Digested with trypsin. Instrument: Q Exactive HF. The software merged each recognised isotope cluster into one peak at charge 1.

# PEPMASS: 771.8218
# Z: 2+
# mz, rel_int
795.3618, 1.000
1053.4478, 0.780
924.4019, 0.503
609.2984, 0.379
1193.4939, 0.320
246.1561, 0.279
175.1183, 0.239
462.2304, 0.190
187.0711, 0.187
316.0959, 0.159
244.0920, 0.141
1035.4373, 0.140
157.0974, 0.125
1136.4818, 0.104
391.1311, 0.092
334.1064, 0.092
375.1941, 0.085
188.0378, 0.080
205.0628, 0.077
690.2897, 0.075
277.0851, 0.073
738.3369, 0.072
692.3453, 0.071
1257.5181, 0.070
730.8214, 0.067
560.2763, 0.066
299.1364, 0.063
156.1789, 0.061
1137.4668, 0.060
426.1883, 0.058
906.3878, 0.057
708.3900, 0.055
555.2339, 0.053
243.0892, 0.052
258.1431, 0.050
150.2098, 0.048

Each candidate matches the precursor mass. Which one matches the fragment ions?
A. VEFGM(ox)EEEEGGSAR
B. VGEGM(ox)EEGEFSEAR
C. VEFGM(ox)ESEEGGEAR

The peptide is VGEGM(ox)EEGEFSEAR (B). b and y ions matched in the spectrum: 2 for A, 11 for B and 3 for C.

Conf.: very high
Assignments: 157.0974 = b2; 175.1183 = y1; 187.0711 = internal GE; 205.0628 = internal GM(ox); 244.0920 = internal GEG; 246.1561 = y2; 258.1431 = a3; 277.0851 = internal M(ox)E; 316.0959 = internal EGM(ox)-H2O; 334.1064 = internal EGM(ox); 375.1941 = y3; 391.1311 = internal GEGM(ox); 462.2304 = y4; 609.2984 = y5; 738.3369 = y6; 795.3618 = y7; 906.3878 = y8-H2O; 924.4019 = y8; 1035.4373 = y9-H2O; 1053.4478 = y9; 1136.4818 = y10-CH4SO; 1257.5181 = y11